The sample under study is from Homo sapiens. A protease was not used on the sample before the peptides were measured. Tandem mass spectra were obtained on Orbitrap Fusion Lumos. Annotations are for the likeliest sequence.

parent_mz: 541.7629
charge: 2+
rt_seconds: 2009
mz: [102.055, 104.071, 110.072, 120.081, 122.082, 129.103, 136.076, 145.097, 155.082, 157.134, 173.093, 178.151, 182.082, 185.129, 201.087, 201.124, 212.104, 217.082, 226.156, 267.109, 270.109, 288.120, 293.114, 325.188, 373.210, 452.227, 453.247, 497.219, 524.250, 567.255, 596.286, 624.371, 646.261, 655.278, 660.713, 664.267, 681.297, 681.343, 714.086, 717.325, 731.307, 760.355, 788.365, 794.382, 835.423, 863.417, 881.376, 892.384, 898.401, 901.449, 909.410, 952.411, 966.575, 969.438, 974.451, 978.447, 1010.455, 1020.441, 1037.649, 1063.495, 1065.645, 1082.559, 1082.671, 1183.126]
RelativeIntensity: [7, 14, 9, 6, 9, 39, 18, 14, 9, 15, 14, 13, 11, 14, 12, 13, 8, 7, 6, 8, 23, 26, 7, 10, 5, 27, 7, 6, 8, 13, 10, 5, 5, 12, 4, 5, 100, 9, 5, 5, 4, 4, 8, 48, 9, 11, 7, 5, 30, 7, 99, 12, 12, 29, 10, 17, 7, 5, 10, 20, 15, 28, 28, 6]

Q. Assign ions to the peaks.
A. 136.076 is Imm-Y, 157.134 is a2, 182.082 is y1, 185.129 is b2, 293.114 is y2-NH3, 655.278 is y5, 881.376 is y7-NH3, 898.401 is y7, 901.449 is b8, 952.411 is y8-NH3, 969.438 is y8

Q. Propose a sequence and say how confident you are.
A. IADKPM[Oxidation]TQY
Conf.: 0.98
Other possibilities: none

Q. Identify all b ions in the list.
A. b2 and b8.

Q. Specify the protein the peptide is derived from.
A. Survival of motor neuron-related-splicing factor 30 (SMNDC1, O75940), residues 216 to 224.